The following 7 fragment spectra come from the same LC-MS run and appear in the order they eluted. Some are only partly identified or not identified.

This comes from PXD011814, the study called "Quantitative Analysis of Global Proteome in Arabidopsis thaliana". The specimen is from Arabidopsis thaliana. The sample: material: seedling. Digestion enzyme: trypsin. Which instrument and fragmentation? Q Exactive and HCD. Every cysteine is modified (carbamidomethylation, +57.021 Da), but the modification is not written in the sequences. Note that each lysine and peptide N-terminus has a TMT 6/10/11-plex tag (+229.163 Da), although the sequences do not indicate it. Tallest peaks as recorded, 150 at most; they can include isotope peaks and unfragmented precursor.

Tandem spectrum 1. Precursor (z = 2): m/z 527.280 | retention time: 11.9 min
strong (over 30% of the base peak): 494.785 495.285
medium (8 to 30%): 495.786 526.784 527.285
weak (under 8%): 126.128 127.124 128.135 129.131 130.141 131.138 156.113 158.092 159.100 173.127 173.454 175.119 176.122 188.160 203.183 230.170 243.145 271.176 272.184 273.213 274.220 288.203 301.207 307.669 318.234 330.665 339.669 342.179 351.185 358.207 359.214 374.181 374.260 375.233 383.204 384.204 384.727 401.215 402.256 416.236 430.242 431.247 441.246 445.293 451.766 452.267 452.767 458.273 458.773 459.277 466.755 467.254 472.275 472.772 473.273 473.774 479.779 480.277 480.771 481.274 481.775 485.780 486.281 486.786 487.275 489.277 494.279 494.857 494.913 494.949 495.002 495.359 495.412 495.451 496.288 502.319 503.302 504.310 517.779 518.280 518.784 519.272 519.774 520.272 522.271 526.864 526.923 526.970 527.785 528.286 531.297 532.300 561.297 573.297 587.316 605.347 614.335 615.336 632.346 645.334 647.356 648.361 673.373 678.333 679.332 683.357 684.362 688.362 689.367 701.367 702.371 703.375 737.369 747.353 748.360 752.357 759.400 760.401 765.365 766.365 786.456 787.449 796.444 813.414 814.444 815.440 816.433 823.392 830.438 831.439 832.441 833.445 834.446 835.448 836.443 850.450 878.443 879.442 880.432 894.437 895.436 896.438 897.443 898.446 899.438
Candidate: ATEM(ox)SIR isolated at M+1
Match confidence: possible, 50%
Next best: another sequence or form - possible, 50%
Peak annotations:
* 175.119 = y1+
* 288.203 = y2+
* 375.233 = y3+
* 522.271 = y4+
* 752.357 = y6+
* 301.207 = b1+
* 402.256 = b2+
* 531.297 = b3+
* 678.333 = b4+
* 765.365 = b5+
* 878.443 = b6+
* 158.092 = y1-NH3+
* 271.176 = y2-NH3+
* 358.207 = y3-NH3+
* 458.273 = y4-CH4SO+
* 587.316 = y5-CH4SO+
* 688.362 = y6-CH4SO+
* 614.335 = b4-CH4SO+
* 701.367 = b5-CH4SO+
* 747.353 = b5-H2O+
* 273.213 = a1+
* 374.260 = a2+
* 503.302 = a3+
* 737.369 = a5+
* 850.450 = a6+
* 494.785 = precursor-CH4SO++
* 517.779 = precursor-H2O++
* 526.784 = precursor++
* 230.170 = cleaved tag
* 126.128 = reporter ion
* 127.124 = reporter ion
* 128.135 = reporter ion
* 129.131 = reporter ion
* 130.141 = reporter ion
* 131.138 = reporter ion
* 176.122 = y1+ isotope
* 459.277 = y4-CH4SO+ isotope
* 504.310 = a3+ isotope
* 518.280 = precursor-H2O++ isotope
* 518.784 = precursor-H2O++ 2nd isotope
* 532.300 = b3+ isotope
* 615.336 = b4-CH4SO+ isotope
* 679.332 = b4+ isotope
* 689.367 = y6-CH4SO+ isotope
* 702.371 = b5-CH4SO+ isotope
* 703.375 = b5-CH4SO+ 2nd isotope
* 748.360 = b5-H2O+ isotope
* 766.365 = b5+ isotope
* 879.442 = b6+ isotope

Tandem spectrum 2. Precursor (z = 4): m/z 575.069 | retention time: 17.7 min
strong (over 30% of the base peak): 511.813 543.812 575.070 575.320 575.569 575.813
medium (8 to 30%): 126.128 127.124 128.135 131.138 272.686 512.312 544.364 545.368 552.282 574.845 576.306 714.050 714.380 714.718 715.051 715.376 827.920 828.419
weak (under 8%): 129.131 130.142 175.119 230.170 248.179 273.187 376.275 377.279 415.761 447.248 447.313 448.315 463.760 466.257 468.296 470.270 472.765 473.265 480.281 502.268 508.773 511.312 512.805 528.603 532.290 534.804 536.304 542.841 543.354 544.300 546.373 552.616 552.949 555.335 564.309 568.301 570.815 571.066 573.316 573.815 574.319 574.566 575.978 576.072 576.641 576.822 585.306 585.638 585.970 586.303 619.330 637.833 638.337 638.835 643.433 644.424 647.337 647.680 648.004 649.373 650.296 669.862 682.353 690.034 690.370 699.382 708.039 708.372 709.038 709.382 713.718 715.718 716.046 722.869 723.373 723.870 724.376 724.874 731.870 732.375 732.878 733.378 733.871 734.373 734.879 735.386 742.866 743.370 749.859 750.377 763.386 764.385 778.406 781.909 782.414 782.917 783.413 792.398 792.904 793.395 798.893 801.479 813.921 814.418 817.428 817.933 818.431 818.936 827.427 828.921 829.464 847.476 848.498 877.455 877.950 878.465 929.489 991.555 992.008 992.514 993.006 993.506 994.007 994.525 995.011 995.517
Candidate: NKEEGEESTVAVPAK plus a sodium ion in place of a proton (+21.982 Da), site not determined
Match confidence: probable, 90%
Peak annotations:
* 376.275 = y1+
* 447.313 = y2+
* 544.364 = y3+
* 272.686 = y3++
* 643.433 = y4+
* 669.862 = y11++
* 798.893 = y13++
* 415.761 = b3++
* 480.281 = b4++
* 573.316 = b6++
* 742.866 = b9++
* 792.398 = b10++
* 827.920 = b11++
* 877.455 = b12++
* 564.309 = b6-H2O++
* 570.815 = precursor-NH3++++
* 575.070 = precursor++++
* 230.170 = cleaved tag
* 126.128 = reporter ion
* 127.124 = reporter ion
* 128.135 = reporter ion
* 129.131 = reporter ion
* 130.142 = reporter ion
* 131.138 = reporter ion
* 273.187 = y3++ isotope
* 377.279 = y1+ isotope
* 448.315 = y2+ isotope
* 545.368 = y3+ isotope
* 546.373 = y3+ 2nd isotope
* 571.066 = precursor-NH3++++ isotope
* 573.815 = b6++ isotope
* 574.319 = b6++ 2nd isotope
* 575.320 = precursor++++ isotope
* 575.569 = precursor++++ 2nd isotope
* 743.370 = b9++ isotope
* 792.904 = b10++ isotope
* 828.419 = b11++ isotope
* 828.921 = b11++ 2nd isotope
* 877.950 = b12++ isotope

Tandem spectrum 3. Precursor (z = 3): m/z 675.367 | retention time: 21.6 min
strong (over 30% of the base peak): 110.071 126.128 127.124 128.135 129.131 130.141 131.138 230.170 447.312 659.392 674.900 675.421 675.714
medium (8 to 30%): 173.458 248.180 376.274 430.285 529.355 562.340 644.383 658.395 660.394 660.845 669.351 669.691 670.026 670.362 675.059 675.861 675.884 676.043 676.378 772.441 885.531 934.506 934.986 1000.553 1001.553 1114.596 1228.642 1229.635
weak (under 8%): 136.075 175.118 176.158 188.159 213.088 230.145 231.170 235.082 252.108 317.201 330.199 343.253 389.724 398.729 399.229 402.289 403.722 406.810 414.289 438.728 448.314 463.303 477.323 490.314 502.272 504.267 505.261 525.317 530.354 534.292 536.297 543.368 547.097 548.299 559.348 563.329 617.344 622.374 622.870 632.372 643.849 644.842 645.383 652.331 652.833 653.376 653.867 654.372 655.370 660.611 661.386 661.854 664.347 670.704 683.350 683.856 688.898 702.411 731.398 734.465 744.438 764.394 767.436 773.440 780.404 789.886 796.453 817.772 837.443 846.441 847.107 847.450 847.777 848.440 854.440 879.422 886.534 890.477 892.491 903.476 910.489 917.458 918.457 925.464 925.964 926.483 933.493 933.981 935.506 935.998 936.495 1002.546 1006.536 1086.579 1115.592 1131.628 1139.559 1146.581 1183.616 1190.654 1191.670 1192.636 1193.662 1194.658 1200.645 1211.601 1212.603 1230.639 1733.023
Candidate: SLVDQLN(deam)NNHPDAK
Match confidence: probable, 90%
Next best: SLVDQLNN(deam)NHPDAK - unlikely, 10%
Modifications: deamidation on N7 | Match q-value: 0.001 | Residues whose order the peaks leave open: none
Peak annotations, taking the likeliest candidate:
* 376.274 = y1+
* 447.312 = y2+
* 562.340 = y3+
* 659.392 = y4+
* 330.199 = y4++
* 796.453 = y5+
* 398.729 = y5++
* 910.489 = y6+
* 1139.559 = y8+
* 854.440 = y13++
* 317.201 = b1+
* 430.285 = b2+
* 529.355 = b3+
* 644.383 = b4+
* 772.441 = b5+
* 885.531 = b6+
* 1000.553 = b7+
* 1114.596 = b8+
* 1228.642 = b9+
* 683.350 = b10++
* 389.724 = y5-H2O++
* 892.491 = y6-H2O+
* 1006.536 = y7-H2O+
* 504.267 = y7-NH3++
* 1211.601 = b9-NH3+
* 402.289 = a2+
* 1200.645 = a9+
* 669.351 = precursor-H2O+++
* 213.088 = internal PD
* 252.108 = internal NH
* 110.071 = immonium H
* 230.170 = cleaved tag
* 126.128 = reporter ion
* 127.124 = reporter ion
* 128.135 = reporter ion
* 129.131 = reporter ion
* 130.141 = reporter ion
* 131.138 = reporter ion
* 399.229 = y5++ isotope
* 448.314 = y2+ isotope
* 530.354 = b3+ isotope
* 645.383 = b4+ isotope
* 660.394 = y4+ isotope
* 669.691 = precursor-H2O+++ isotope
* 670.026 = precursor-H2O+++ 2nd isotope
* 670.362 = precursor-H2O+++ 3rd isotope
* 683.856 = b10++ isotope
* 773.440 = b5+ isotope
* 886.534 = b6+ isotope
* 1001.553 = b7+ isotope
* 1115.592 = b8+ isotope
* 1212.603 = b9-NH3+ isotope

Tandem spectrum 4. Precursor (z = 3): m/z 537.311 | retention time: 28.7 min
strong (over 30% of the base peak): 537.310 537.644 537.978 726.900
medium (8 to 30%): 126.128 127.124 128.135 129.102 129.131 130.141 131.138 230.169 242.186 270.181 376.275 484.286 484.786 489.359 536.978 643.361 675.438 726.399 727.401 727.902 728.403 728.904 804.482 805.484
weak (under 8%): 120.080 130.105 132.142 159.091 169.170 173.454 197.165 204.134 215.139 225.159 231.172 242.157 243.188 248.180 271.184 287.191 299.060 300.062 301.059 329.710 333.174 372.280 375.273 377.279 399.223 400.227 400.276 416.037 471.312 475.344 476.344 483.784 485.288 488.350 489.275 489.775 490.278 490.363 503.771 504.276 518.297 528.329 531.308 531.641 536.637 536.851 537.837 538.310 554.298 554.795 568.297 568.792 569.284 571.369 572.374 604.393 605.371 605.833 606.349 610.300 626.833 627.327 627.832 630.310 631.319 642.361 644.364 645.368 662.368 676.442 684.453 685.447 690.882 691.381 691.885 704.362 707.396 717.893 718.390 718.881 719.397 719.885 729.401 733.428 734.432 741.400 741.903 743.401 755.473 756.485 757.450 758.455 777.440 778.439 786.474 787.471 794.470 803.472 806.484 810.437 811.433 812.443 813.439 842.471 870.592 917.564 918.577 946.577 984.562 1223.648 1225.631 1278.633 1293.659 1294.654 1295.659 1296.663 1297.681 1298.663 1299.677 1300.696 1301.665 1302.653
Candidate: unassigned

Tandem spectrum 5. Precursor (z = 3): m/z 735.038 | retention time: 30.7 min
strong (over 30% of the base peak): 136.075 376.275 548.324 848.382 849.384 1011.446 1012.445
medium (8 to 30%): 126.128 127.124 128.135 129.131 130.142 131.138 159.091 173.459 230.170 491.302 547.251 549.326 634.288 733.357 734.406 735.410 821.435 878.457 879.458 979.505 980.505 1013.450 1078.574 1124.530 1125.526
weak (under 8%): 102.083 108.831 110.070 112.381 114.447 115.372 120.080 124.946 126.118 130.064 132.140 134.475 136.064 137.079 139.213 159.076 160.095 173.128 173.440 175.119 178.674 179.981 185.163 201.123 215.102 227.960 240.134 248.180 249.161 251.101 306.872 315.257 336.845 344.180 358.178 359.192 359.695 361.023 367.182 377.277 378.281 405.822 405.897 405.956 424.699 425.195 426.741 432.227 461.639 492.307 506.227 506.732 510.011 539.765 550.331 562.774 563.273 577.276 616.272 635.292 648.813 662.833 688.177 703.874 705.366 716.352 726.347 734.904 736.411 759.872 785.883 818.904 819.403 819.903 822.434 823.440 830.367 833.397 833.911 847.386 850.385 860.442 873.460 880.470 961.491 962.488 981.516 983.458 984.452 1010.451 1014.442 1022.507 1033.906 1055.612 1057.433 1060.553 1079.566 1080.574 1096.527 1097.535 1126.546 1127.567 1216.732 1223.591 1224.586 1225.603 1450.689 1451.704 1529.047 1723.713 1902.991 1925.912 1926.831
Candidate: SDDSVDYIVTGSWGDK isolated at M+1
Match confidence: confident, 99%
Modifications: only the fixed ones | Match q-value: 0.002 | Residues whose order the peaks leave open: S1-D2, S12-W13
Peak annotations:
* 376.275 = y1+
* 491.302 = y2+
* 548.324 = y3+
* 821.435 = y5+
* 878.457 = y6+
* 979.505 = y7+
* 1078.574 = y8+
* 432.227 = b2+
* 547.251 = b3+
* 634.288 = b4+
* 733.357 = b5+
* 848.382 = b6+
* 1011.446 = b7+
* 1124.530 = b8+
* 1223.591 = b9+
* 359.192 = y4-NH3++
* 860.442 = y6-H2O+
* 961.491 = y7-H2O+
* 1060.553 = y8-H2O+
* 616.272 = b4-H2O+
* 830.367 = b6-H2O+
* 1450.689 = b12-H2O+
* 983.458 = a7+
* 1096.527 = a8+
* 159.076 = internal TG
* 173.128 = internal VT-CO
* 201.123 = internal VT
* 215.102 = internal VD
* 136.075 = immonium Y
* 159.091 = immonium W
* 230.170 = cleaved tag
* 126.118 = reporter ion
* 126.128 = reporter ion
* 127.124 = reporter ion
* 128.135 = reporter ion
* 129.131 = reporter ion
* 130.142 = reporter ion
* 131.138 = reporter ion
* 132.140 = reporter ion isotope
* 137.079 = immonium Y isotope
* 160.095 = immonium W isotope
* 359.695 = y4-NH3++ isotope
* 377.277 = y1+ isotope
* 378.281 = y1+ 2nd isotope
* 492.307 = y2+ isotope
* 549.326 = y3+ isotope
* 550.331 = y3+ 2nd isotope
* 635.292 = b4+ isotope
* 822.434 = y5+ isotope
* 823.440 = y5+ 2nd isotope
* 849.384 = b6+ isotope
* 850.385 = b6+ 2nd isotope
* 879.458 = y6+ isotope
* 962.488 = y7-H2O+ isotope
* 980.505 = y7+ isotope
* 981.516 = y7+ 2nd isotope
* 1012.445 = b7+ isotope
* 1013.450 = b7+ 2nd isotope
* 1097.535 = a8+ isotope
* 1125.526 = b8+ isotope
* 1224.586 = b9+ isotope
* 1451.704 = b12-H2O+ isotope

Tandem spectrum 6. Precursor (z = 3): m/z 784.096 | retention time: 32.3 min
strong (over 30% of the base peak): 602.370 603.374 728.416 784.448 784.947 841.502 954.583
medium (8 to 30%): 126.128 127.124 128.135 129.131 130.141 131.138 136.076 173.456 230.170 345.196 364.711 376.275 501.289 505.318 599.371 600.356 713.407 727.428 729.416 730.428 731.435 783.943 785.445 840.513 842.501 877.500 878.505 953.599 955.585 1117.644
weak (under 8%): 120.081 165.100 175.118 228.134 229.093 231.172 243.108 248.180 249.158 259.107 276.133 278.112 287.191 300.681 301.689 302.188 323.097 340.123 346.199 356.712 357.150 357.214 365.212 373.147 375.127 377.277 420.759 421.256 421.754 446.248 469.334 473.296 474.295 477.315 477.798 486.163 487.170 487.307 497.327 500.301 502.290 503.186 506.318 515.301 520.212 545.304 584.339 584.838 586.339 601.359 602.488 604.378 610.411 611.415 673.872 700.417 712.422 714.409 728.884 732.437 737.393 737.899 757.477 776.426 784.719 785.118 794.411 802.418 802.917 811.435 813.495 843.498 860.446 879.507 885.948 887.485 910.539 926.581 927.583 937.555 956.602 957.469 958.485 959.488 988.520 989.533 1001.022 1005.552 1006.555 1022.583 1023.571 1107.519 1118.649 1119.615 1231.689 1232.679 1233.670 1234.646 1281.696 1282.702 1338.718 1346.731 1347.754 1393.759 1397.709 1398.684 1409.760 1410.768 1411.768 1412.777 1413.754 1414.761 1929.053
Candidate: N(deam)GVVQLIYNNQFQPEK
Match confidence: confident, 99%
Modifications: deamidation on N1 | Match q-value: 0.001 | Residues whose order the peaks leave open: G2-V3
Peak annotations:
* 376.275 = y1+
* 505.318 = y2+
* 602.370 = y3+
* 301.689 = y3++
* 730.428 = y4+
* 877.500 = y5+
* 1005.552 = y6+
* 1119.615 = y7+
* 345.196 = b1+
* 501.289 = b3+
* 600.356 = b4+
* 728.416 = b5+
* 841.502 = b6+
* 954.583 = b7+
* 1117.644 = b8+
* 1231.689 = b9+
* 487.307 = y2-H2O+
* 712.422 = y4-H2O+
* 713.407 = y4-NH3+
* 356.712 = y4-H2O++
* 988.520 = y6-NH3+
* 937.555 = b7-NH3+
* 473.296 = a3+
* 700.417 = a5+
* 926.581 = a7+
* 228.134 = internal VQ
* 229.093 = internal NN
* 243.108 = internal NQ
* 276.133 = internal QF
* 278.112 = internal YN
* 357.150 = internal NNQ
* 520.212 = internal YNNQ
* 120.081 = immonium F
* 136.076 = immonium Y
* 230.170 = cleaved tag
* 126.128 = reporter ion
* 127.124 = reporter ion
* 128.135 = reporter ion
* 129.131 = reporter ion
* 130.141 = reporter ion
* 131.138 = reporter ion
* 231.172 = cleaved tag isotope
* 302.188 = y3++ isotope
* 346.199 = b1+ isotope
* 357.214 = y4-H2O++ isotope
* 377.277 = y1+ isotope
* 474.295 = a3+ isotope
* 502.290 = b3+ isotope
* 506.318 = y2+ isotope
* 601.359 = b4+ isotope
* 603.374 = y3+ isotope
* 604.378 = y3+ 2nd isotope
* 714.409 = y4-NH3+ isotope
* 729.416 = b5+ isotope
* 731.435 = y4+ isotope
* 732.437 = y4+ 2nd isotope
* 842.501 = b6+ isotope
* 843.498 = b6+ 2nd isotope
* 878.505 = y5+ isotope
* 879.507 = y5+ 2nd isotope
* 927.583 = a7+ isotope
* 955.585 = b7+ isotope
* 1006.555 = y6+ isotope
* 1118.649 = b8+ isotope

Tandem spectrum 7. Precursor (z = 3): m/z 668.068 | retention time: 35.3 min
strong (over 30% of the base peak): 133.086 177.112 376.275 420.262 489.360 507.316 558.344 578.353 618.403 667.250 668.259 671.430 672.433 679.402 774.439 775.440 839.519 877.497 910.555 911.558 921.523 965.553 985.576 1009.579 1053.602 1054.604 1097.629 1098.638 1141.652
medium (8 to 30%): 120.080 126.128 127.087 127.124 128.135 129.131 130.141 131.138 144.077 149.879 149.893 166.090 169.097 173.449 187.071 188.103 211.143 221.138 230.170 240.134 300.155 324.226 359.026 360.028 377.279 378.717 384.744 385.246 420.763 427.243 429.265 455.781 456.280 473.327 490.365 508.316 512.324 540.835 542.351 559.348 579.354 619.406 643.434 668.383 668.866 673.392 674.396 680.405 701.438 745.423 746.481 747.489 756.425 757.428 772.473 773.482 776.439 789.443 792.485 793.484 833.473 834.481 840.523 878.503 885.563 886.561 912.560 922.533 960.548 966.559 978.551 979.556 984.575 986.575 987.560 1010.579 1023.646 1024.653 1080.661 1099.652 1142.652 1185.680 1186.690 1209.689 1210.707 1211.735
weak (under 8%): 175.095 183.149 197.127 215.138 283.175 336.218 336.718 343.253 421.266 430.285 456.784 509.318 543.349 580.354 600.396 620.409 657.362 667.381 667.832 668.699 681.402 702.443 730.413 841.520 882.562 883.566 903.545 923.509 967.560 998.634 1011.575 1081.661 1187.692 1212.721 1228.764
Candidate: LSQLPAAIGELTAMK isolated at M+1
Match confidence: confident, 99%
Modifications: only the fixed ones | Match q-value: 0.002 | Residues whose order the peaks leave open: P5-A6
Peak annotations:
* 376.275 = y1+
* 507.316 = y2+
* 578.353 = y3+
* 679.402 = y4+
* 792.485 = y5+
* 921.523 = y6+
* 978.551 = y7+
* 343.253 = b1+
* 430.285 = b2+
* 558.344 = b3+
* 671.430 = b4+
* 839.519 = b6+
* 910.555 = b7+
* 1023.646 = b8+
* 1080.661 = b9+
* 643.434 = a4+
* 882.562 = a7+
* 240.134 = internal PAA
* 300.155 = internal IGE
* 230.170 = cleaved tag
* 126.128 = reporter ion
* 127.124 = reporter ion
* 128.135 = reporter ion
* 129.131 = reporter ion
* 130.141 = reporter ion
* 131.138 = reporter ion
* 377.279 = y1+ isotope
* 508.316 = y2+ isotope
* 509.318 = y2+ 2nd isotope
* 559.348 = b3+ isotope
* 579.354 = y3+ isotope
* 580.354 = y3+ 2nd isotope
* 672.433 = b4+ isotope
* 680.405 = y4+ isotope
* 681.402 = y4+ 2nd isotope
* 793.484 = y5+ isotope
* 840.523 = b6+ isotope
* 841.520 = b6+ 2nd isotope
* 883.566 = a7+ isotope
* 911.558 = b7+ isotope
* 912.560 = b7+ 2nd isotope
* 922.533 = y6+ isotope
* 979.556 = y7+ isotope
* 1024.653 = b8+ isotope
* 1081.661 = b9+ isotope